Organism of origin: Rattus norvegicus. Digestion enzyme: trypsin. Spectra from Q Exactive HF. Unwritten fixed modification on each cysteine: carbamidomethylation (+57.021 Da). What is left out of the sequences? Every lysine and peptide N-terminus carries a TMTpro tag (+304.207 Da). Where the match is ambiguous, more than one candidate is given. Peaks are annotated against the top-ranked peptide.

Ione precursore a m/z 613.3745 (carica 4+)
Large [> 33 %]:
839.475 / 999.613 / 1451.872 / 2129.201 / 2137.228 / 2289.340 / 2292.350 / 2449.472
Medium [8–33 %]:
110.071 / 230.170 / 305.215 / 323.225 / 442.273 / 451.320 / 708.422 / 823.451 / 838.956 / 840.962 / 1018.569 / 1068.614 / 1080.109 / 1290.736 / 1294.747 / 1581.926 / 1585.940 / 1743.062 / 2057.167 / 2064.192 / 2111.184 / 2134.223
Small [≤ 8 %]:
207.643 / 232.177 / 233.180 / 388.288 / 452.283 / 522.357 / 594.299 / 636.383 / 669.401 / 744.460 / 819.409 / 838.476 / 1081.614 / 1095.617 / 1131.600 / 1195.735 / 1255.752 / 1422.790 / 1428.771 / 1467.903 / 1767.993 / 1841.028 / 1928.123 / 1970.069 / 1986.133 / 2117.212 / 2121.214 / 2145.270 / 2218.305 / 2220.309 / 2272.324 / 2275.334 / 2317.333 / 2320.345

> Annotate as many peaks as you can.
- whole tag, 305.22
- y(1)+, 451.32
- b(1)+, 452.28
- y(2)+, 522.36
- y(7)-NH3++, 669.40
- y(4)+, 708.42
- int(KDPV), 744.46
- y(5)+, 823.45
- b(3)+, 999.61
- b(5)+, 1195.74
- y(6)+, 1255.75
- y(8)+, 1451.87
- b(7)+, 1743.06

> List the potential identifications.
FKDPVKDGEAK [high, 99%]

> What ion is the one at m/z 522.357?
m/z 522.357 represents y(2)+, namely the last 2 residues (AK), charge 1+.

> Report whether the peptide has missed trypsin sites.
Count: 2. Location: after K2 and K6.

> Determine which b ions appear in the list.
b1, b3, b5 and b7.

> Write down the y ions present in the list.
y1, y2, y4, y5, y6 and y8.